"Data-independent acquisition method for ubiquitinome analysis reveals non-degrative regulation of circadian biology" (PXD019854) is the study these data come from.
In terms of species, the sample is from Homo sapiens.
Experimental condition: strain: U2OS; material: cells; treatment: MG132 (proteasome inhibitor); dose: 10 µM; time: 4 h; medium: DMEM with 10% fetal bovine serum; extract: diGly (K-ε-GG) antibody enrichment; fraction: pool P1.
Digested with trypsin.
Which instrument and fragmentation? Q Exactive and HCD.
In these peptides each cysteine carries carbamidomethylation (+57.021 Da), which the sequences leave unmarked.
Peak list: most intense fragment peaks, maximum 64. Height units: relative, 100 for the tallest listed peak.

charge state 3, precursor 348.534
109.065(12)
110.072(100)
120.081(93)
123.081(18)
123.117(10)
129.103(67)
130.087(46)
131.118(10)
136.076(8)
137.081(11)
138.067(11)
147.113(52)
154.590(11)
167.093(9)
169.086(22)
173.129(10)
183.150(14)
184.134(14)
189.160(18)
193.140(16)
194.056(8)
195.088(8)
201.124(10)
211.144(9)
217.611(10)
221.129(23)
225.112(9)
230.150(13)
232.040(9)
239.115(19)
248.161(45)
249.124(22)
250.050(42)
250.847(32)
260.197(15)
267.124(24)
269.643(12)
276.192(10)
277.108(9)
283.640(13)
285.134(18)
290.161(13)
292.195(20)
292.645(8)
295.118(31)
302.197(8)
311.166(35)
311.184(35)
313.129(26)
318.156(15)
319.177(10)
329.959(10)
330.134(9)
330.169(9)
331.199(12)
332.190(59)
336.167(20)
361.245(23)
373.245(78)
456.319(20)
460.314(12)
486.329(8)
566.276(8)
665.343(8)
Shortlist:
1) PTHFTVLTK (confidence 99%)
Mods: none; Calculated mass: 1042.5811 Da; Bonds covered: 5 of 8; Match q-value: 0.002; Protein's organism: Homo sapiens; Measured neutral mass: 1042.580 Da; Order not shown by the fragments: P1-H3, F4-T5
Explained peaks:
110.072 H immonium
120.081 F immonium
129.103 y1-H2O
130.087 y1-NH3
147.113 y1
230.150 y2-H2O
248.161 y2
283.640 b5-H2O^2+
292.645 b5^2+
318.156 b3-H2O
336.167 b3
361.245 y3
460.314 y4
566.276 b5-H2O
665.343 b6-H2O